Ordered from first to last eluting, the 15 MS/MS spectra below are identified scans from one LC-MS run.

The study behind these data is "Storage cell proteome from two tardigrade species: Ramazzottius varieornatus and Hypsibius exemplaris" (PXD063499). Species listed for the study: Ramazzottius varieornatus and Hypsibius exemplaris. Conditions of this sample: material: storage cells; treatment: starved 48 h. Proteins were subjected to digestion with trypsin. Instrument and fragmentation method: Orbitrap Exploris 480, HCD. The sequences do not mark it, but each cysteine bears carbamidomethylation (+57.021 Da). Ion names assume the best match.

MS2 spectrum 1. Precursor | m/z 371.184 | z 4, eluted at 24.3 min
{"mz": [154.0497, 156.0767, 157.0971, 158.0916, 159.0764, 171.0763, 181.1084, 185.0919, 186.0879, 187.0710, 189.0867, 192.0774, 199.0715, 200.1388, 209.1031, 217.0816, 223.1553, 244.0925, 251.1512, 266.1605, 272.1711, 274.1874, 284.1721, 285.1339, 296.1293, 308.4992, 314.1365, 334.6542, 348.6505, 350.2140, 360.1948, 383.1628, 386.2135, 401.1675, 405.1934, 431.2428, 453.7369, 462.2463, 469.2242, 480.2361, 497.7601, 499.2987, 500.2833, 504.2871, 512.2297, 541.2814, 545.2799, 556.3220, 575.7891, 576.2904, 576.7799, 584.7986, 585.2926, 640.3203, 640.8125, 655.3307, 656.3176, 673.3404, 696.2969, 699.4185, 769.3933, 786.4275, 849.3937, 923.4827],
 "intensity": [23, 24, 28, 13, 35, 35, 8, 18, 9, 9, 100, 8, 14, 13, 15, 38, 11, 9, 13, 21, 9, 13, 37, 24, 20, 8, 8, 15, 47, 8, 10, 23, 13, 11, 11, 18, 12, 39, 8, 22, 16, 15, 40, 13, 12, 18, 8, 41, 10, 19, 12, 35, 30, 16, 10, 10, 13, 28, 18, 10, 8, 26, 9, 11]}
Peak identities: 284.17: y2; 431.24: y3; 545.28: y4; 673.34: y5; 786.43: y6; 923.48: y7; 462.25: y7²⁺; 308.50: y7³⁺; 497.76: y8²⁺; 541.28: y9²⁺; 584.80: y10²⁺; 185.09: b2; 314.14: b3; 401.17: b4; 696.30: b7; 348.65: b7²⁺; 405.19: b8²⁺; 469.22: b9²⁺; 266.16: y2-H2O; 656.32: y5-NH3; 769.39: y6-NH3; 453.74: y7-NH3²⁺; 575.79: y10-H2O²⁺; 576.29: y10-NH3²⁺; 640.32: y11-H2O²⁺; 640.81: y11-NH3²⁺; 296.13: b3-H2O; 383.16: b4-H2O; 157.10: a2; 159.08: int SA; 181.11: int AH-CO; 189.09: int SE-CO; 199.07: int SE-H2O; 209.10: int AH; 217.08: int SE; 223.16: int HI-CO; 251.15: int HI; 285.13: int FH
ID: PSESSAHIQNFHK 0.99
Chemical formula: C64H96N20O21

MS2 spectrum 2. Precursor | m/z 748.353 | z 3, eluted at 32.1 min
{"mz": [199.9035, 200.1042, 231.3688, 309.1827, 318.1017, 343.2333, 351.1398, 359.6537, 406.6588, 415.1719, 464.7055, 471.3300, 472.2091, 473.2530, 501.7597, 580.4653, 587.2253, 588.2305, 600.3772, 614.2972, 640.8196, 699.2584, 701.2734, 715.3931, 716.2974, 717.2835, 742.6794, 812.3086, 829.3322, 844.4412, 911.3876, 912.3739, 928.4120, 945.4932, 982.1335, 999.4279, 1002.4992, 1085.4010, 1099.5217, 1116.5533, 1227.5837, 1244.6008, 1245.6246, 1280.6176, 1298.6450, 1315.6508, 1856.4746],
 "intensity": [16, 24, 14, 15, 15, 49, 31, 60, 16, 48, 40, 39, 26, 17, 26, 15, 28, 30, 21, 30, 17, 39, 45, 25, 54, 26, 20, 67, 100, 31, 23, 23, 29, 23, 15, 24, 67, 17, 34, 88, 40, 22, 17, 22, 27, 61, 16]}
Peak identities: 343.23: y3; 471.33: y4; 600.38: y5; 715.39: y6; 844.44: y7; 945.49: y8; 473.25: y8²⁺; 1002.50: y9; 501.76: y9²⁺; 1116.55: y10; 1244.60: y11; 1315.65: y12; 472.21: b4; 587.23: b5; 701.27: b6; 351.14: b6²⁺; 829.33: b7; 415.17: b7²⁺; 928.41: b8; 464.71: b8²⁺; 999.43: b9; 1099.52: y10-NH3; 1227.58: y11-NH3; 614.30: y11-NH3²⁺; 1298.65: y12-NH3; 812.31: b7-NH3; 406.66: b7-NH3²⁺; 911.39: b8-NH3; 742.68: prec-NH3³⁺; 200.10: int AQ
ID: (+42.01)-ADKDDNQVAQNGTEDEKPVK 0.99
Chemical formula: C91H147N27O39

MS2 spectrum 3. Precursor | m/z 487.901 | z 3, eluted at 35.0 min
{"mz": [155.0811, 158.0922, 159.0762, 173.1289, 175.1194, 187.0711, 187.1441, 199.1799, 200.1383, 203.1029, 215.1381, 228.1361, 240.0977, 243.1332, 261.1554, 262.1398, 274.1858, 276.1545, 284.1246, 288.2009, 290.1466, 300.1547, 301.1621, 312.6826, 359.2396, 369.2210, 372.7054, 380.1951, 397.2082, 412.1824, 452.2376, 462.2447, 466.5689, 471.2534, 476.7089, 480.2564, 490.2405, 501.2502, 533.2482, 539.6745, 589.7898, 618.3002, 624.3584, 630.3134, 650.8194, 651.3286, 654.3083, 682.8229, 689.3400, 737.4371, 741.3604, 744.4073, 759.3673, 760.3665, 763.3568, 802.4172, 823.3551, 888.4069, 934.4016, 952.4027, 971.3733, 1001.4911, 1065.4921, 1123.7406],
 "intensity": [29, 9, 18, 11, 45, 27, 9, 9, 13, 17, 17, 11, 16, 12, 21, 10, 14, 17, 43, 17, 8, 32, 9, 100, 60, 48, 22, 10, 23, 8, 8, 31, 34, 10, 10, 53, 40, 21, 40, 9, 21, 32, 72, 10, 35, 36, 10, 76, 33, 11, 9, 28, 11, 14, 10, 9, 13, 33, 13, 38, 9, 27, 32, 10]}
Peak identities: 276.15: y2; 290.15: y4²⁺; 823.36: y6; 412.18: y6²⁺; 952.40: y7; 476.71: y7²⁺; 1065.49: y8; 533.25: y8²⁺; 589.79: y9²⁺; 654.31: y10²⁺; 682.82: y11²⁺; 155.08: b2; 284.12: b3; 397.21: b4; 759.37: y6-CH4SO; 888.41: y7-CH4SO; 934.40: y7-H2O; 1001.49: y8-CH4SO; 501.25: y8-CH4SO²⁺; 650.82: y11-CH4SO²⁺; 466.57: prec-CH4SO³⁺; 300.15: int GEI
ID: PGEILEEDRM(+15.99)EK 0.99
Chemical formula: C60H100N16O24S

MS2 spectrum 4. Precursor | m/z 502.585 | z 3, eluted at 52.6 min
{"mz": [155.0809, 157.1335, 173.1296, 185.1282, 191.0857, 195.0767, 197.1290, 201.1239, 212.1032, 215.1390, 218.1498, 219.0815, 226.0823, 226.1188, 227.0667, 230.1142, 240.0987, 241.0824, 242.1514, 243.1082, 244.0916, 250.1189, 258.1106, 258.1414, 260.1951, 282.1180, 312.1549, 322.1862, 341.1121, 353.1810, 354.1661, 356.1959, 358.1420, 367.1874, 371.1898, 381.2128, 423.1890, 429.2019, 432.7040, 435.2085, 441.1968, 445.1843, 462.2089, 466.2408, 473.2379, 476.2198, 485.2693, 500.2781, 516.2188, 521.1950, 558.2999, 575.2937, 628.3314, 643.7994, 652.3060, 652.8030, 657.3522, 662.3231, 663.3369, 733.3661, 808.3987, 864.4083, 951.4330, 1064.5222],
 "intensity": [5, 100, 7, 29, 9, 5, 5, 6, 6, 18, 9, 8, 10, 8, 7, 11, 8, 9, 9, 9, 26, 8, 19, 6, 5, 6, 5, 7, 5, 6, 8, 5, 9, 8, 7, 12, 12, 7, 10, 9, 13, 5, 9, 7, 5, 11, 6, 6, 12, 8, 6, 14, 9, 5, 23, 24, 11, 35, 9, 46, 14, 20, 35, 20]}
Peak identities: 218.15: y2; 381.21: y3; 575.29: y5; 662.32: y6; 733.37: y7; 367.19: y7²⁺; 864.41: y8; 432.70: y8²⁺; 951.43: y9; 476.22: y9²⁺; 1064.52: y10; 185.13: b2; 201.12: y2-NH3; 652.31: y12-H2O²⁺; 652.80: y12-NH3²⁺; 157.13: a2; 191.09: int SM-CO; 219.08: int SM; 230.11: int QE-CO; 240.10: int QE-H2O; 242.15: int LQ; 258.11: int QE; 282.12: int SGH; 353.18: int LQE-H2O; 371.19: int LQE; 445.18: int SGHY
ID: ALQELSMASGHYAK 0.99
Chemical formula: C65H104N18O21S

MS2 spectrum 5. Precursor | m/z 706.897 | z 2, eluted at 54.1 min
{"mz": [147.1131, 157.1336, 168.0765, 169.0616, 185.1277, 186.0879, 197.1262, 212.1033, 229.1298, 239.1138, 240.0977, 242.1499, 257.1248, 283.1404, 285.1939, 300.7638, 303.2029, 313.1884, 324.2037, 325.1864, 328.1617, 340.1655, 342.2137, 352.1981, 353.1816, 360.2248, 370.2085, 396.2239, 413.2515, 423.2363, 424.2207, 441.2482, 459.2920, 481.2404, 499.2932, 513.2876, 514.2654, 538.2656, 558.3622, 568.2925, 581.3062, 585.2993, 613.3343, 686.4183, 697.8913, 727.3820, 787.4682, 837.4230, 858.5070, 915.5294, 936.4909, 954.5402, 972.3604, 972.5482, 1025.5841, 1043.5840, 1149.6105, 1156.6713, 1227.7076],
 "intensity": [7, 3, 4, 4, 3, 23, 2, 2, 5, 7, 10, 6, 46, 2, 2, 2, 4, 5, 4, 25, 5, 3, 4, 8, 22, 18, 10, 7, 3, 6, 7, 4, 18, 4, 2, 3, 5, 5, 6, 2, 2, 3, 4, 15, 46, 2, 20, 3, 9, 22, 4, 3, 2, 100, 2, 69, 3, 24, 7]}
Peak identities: 147.11: y1; 303.20: y3; 360.22: y4; 459.29: y5; 558.36: y6; 686.42: y8; 787.47: y9; 858.51: y10; 915.53: y11; 972.55: y12; 1043.58: y13; 1156.67: y14; 1227.71: y15; 186.09: b2; 257.12: b3; 370.21: b4; 441.25: b5; 285.19: y3-H2O; 342.21: y4-H2O; 954.54: y12-H2O; 1025.58: y13-H2O; 513.29: y13-H2O²⁺; 168.08: b2-H2O; 169.06: b2-NH3; 239.11: b3-H2O; 240.10: b3-NH3; 352.20: b4-H2O; 353.18: b4-NH3; 423.24: b5-H2O; 424.22: b5-NH3; 481.24: b6-NH3; 538.27: b7-NH3; 837.42: b11-H2O; 936.49: b12-H2O; 1149.61: b15-H2O; 229.13: a3; 413.25: a5; 697.89: prec-H2O²⁺; 157.13: int AL-CO; 185.13: int AL; 242.15: int GAL; 313.19: int GALA
ID: QGALAGGATGAVVGGVK 0.99
Chemical formula: C60H105N19O20

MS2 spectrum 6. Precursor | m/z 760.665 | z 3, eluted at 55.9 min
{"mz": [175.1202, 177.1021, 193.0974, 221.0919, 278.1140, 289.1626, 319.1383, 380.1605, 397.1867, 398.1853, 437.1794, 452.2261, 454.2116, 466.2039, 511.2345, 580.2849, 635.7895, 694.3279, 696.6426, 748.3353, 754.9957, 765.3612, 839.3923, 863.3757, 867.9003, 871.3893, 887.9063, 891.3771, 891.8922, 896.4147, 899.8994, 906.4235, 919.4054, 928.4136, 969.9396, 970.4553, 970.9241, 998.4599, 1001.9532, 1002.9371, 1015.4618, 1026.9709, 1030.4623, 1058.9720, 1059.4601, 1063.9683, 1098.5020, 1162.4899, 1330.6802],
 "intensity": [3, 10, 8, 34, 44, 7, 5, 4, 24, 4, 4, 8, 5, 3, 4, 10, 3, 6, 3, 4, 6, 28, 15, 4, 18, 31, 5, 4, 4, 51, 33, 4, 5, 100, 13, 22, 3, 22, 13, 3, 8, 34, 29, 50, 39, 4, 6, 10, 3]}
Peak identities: 175.12: y1; 289.16: y3; 452.23: y4; 580.28: y5; 765.36: y7; 928.41: y8; 1015.46: y9; 1162.49: y10; 871.39: y15²⁺; 899.90: y16²⁺; 1001.95: y18²⁺; 1030.46: y19²⁺; 1058.97: y20²⁺; 221.09: b2; 278.11: b3; 906.42: b9; 748.34: y7-NH3; 1098.50: y10-CH4SO; 839.39: y15-CH4SO²⁺; 867.90: y16-CH4SO²⁺; 891.38: y16-NH3²⁺; 919.41: y17-H2O²⁺; 998.46: y19-CH4SO²⁺; 1026.97: y20-CH4SO²⁺; 193.10: a2; 755.00: prec-NH3³⁺; 319.14: int GGFG
ID: YGGFGGPNRPDM(+15.99)SYGQQYGGR 0.99
Chemical formula: C98H138N30O32S

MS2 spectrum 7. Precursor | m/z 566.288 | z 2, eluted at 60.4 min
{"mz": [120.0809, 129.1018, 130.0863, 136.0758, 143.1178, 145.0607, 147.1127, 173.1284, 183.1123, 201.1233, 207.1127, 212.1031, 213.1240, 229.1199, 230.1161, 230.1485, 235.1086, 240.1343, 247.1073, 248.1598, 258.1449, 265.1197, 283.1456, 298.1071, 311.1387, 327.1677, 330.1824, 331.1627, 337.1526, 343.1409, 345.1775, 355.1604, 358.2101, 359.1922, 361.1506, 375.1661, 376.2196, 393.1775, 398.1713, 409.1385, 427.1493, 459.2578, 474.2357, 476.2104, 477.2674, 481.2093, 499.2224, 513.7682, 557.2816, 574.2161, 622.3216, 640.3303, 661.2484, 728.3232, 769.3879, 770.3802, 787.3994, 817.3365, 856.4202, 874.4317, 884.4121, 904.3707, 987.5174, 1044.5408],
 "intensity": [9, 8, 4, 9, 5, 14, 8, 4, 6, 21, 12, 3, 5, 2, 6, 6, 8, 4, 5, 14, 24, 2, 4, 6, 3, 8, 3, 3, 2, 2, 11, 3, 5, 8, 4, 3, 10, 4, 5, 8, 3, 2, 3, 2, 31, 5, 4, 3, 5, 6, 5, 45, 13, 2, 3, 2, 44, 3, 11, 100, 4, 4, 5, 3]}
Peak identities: 147.11: y1; 248.16: y2; 376.22: y3; 477.27: y4; 640.33: y5; 787.40: y6; 874.43: y7; 987.52: y8; 1044.54: y9; 145.06: b2; 258.14: b3; 345.18: b4; 884.41: b8; 129.10: y1-H2O; 130.09: y1-NH3; 358.21: y3-H2O; 359.19: y3-NH3; 459.26: y4-H2O; 622.32: y5-H2O; 769.39: y6-H2O; 770.38: y6-NH3; 856.42: y7-H2O; 513.77: y9-H2O²⁺; 240.13: b3-H2O; 327.17: b4-H2O; 474.24: b5-H2O; 230.15: a3; 557.28: prec-H2O²⁺; 173.13: int LS-CO; 183.11: int LS-H2O; 201.12: int LS; 207.11: int SF-CO; 212.10: int TQ-H2O; 230.12: int TQ; 235.11: int SF; 247.11: int YT-H2O; 265.12: int YT; 283.15: int FY-CO; 311.14: int FY; 331.16: int TQT; 375.17: int YTQ-H2O; 393.18: int YTQ; 398.17: int SFY; 499.22: int SFYT; 120.08: imm. F; 136.08: imm. Y
ID: SGLSFYTQTK 0.99
Chemical formula: C51H78N12O17

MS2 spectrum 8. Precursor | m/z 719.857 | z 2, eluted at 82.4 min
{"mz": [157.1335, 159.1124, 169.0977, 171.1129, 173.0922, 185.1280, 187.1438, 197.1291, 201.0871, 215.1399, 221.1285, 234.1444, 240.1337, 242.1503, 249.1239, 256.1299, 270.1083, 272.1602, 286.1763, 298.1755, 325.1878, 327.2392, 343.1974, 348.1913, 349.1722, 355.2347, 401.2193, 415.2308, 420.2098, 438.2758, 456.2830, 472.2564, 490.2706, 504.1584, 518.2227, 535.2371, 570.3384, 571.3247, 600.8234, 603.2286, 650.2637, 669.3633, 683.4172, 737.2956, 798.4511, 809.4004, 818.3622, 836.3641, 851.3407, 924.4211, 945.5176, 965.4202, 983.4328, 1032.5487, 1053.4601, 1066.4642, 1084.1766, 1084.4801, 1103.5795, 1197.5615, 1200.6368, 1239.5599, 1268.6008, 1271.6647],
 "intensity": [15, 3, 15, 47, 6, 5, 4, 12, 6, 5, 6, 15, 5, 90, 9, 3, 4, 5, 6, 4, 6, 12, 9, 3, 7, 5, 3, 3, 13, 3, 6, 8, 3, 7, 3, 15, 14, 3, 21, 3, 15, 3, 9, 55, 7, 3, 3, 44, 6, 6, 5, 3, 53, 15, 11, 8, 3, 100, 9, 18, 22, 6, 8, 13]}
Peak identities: 234.14: y2; 349.17: y3; 420.21: y4; 535.24: y5; 650.26: y6; 737.30: y7; 836.36: y8; 983.43: y9; 1084.48: y10; 1197.56: y11; 1268.60: y12; 171.11: b2; 242.15: b3; 355.23: b4; 456.28: b5; 965.42: y9-H2O; 1066.46: y10-H2O; 438.28: b5-H2O; 327.24: a4; 157.13: int LA-CO; 185.13: int LA; 187.14: int IT-CO; 197.13: int IT-H2O; 215.14: int IT; 221.13: int TF-CO; 249.12: int TF; 286.18: int AIT; 348.19: int TFV
ID: GLAITFVSDDADSK 0.99
Chemical formula: C62H99N15O24
Likely also present: APAPASFDIPLGQR, 2+, precursor 720.38. Ions: 169.10: b2; 240.13: b3; 570.34: y5; 683.42: y6; 798.45: y7; 945.52: y8; 1032.55: y9; 1103.58: y10; 1200.64: y11

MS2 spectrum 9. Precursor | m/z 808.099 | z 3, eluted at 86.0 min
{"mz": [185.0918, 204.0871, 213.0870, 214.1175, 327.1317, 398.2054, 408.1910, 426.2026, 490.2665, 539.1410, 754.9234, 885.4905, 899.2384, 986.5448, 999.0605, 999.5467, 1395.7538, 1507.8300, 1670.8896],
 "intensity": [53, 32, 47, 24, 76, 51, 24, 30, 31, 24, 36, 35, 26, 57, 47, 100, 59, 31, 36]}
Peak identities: 986.54: y8; 1507.83: y13; 1670.89: y14; 885.49: y15²⁺; 999.06: y17²⁺; 213.09: b2; 327.13: b3; 426.20: b4; 408.19: b4-H2O; 185.09: a2; 398.21: a4; 490.27: int NIVY
ID: DPNVNIVYIGTIHPTHYEIVK 0.90
Chemical formula: C112H172N28O32

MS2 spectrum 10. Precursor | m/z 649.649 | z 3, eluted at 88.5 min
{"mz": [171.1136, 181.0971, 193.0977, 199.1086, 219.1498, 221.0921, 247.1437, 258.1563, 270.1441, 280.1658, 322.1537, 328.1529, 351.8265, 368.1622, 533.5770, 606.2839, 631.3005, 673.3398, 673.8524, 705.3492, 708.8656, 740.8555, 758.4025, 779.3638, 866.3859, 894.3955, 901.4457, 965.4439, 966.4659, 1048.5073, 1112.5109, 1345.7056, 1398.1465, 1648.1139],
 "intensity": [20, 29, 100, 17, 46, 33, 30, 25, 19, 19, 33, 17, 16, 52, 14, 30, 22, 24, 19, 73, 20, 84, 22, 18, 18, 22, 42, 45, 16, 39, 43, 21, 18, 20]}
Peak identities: 322.15: y2; 779.36: y6; 894.40: y7; 965.44: y8; 1112.51: y9; 606.28: y10²⁺; 705.35: y12²⁺; 740.86: y13²⁺; 221.09: b2; 368.16: b3; 258.16: y2-CH4SO; 1048.51: y9-CH4SO; 673.34: y12-CH4SO²⁺; 193.10: a2; 171.11: int VA; 181.10: int PT-H2O; 199.11: int PT; 219.15: int FV-CO; 247.14: int FV; 270.14: int APT
ID: GYFVAPTVFADVKDDM(+15.99)R 0.99
Chemical formula: C88H131N21O27S

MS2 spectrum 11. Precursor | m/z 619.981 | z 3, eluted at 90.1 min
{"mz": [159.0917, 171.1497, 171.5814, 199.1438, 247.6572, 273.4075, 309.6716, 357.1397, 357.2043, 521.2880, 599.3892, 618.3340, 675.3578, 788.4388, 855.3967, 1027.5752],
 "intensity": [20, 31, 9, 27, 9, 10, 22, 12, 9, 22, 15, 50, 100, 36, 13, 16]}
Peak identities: 521.29: y4; 618.33: y5; 309.67: y5²⁺; 675.36: y6; 788.44: y7; 199.14: b2; 855.40: b8; 171.15: a2; 357.14: int PDGS; 159.09: imm. W
ID: VVNPDGSWSQLGPAQFR 0.90
Chemical formula: C83H124N24O25

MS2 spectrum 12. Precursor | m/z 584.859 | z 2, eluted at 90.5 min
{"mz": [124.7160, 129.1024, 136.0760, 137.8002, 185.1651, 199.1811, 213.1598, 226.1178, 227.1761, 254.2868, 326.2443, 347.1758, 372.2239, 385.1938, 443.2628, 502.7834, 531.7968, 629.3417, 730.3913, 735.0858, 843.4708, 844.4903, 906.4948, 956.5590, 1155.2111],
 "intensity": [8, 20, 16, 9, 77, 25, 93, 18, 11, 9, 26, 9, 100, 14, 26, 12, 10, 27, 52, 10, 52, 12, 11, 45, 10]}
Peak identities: 372.22: y3; 443.26: y4; 629.34: y5; 730.39: y6; 843.47: y7; 956.56: y8; 213.16: b2; 326.24: b3; 129.10: y1-H2O; 185.17: a2; 199.18: int LI-CO; 226.12: int PQ; 227.18: int LI
ID: VLILTWAPQK 0.99
Chemical formula: C57H93N13O13

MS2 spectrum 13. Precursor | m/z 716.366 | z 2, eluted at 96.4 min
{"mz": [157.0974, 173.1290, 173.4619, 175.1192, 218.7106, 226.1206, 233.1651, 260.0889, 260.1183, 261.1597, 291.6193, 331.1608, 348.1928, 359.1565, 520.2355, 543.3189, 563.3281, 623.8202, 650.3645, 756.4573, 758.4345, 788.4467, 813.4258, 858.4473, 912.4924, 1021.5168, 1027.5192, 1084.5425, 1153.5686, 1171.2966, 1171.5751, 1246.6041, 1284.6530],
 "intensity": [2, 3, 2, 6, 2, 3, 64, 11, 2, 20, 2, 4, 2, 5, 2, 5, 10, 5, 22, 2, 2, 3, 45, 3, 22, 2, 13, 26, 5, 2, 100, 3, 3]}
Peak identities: 175.12: y1; 563.33: y5; 650.36: y6; 813.43: y7; 912.49: y8; 1027.52: y9; 1084.54: y10; 1171.58: y11; 1284.65: y12; 261.16: b2; 348.19: b3; 520.24: b5; 1153.57: y11-H2O; 233.17: a2; 260.09: int SGD; 359.16: int SGDV
ID: FLSGDVYSGAFLR 0.99
Chemical formula: C67H98N16O19

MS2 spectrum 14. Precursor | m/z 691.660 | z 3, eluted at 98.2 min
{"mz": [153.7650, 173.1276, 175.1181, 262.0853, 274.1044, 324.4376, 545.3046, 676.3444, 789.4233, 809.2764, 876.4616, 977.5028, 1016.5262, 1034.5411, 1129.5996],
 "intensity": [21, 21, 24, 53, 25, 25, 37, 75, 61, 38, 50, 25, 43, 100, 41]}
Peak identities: 175.12: y1; 545.30: y4; 676.34: y5; 789.42: y6; 876.46: y7; 977.50: y8; 1034.54: y9; 262.09: b2; 1016.53: y9-H2O; 1129.60: y10-H2O; 809.28: b7-H2O; 274.10: int GES
ID: NM(+15.99)YEGESVLGTSLMEIQR 0.90
Chemical formula: C86H141N23O32S2

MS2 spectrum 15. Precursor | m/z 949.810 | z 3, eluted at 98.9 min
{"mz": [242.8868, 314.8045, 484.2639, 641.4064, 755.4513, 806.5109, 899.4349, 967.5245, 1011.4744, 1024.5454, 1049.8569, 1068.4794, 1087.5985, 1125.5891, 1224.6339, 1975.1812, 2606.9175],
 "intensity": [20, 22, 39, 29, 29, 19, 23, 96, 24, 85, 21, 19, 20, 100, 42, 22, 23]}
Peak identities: 641.41: y7; 755.45: y9; 967.52: y11; 484.26: y11²⁺; 1024.55: y12; 1125.59: y13; 1224.63: y14; 1011.47: b10; 1068.48: b11
ID: FTVETFSAGAGNVDVQVTGPDGGPVAAGVK 0.90
Chemical formula: C125H195N33O43